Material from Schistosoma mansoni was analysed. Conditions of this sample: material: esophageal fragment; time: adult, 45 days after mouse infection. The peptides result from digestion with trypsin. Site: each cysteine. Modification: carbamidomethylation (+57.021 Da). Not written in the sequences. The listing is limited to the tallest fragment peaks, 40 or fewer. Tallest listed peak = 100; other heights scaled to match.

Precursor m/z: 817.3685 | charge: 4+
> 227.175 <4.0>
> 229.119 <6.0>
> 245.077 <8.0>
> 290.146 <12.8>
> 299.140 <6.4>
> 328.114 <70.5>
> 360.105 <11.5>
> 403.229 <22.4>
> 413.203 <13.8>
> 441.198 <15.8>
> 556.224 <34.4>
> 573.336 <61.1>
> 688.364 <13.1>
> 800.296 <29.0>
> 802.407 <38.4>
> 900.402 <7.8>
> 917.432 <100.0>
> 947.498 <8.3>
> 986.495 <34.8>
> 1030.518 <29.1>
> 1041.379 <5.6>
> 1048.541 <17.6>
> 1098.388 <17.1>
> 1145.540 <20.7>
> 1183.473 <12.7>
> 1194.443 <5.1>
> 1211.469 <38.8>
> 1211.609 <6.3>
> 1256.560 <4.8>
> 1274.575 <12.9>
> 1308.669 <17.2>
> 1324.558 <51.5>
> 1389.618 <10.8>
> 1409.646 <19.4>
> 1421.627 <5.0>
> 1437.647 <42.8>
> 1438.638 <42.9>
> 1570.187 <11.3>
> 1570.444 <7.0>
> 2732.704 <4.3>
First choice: IIGNINDHDCDGIPDDIDEDIDNDGLLDR
Confidence in the match: 0.90
Modified residues: only the fixed ones
Elemental formula: C133H208N38O56S
Precursor error: +4.0 ppm
Intensity explained: 72%
Cleavages seen: 13 of 28
What each peak is: 917.432: y8, 328.114: int PDD, 573.336: y5, 1324.558: b12, 1438.638: b13 iso1, 1437.647: b13, 802.407: y7, 556.224: int PDDID, 1030.518: y9, 403.229: y3, 1145.540: y10, 1409.646: a13, 441.198: int IPDD, 688.364: y6, 1274.575: y11, 290.146: y2, 360.105: int DED, 1389.618: y12, 245.077: int DE, 900.402: y8-NH3, 229.119: int DI, 227.175: b2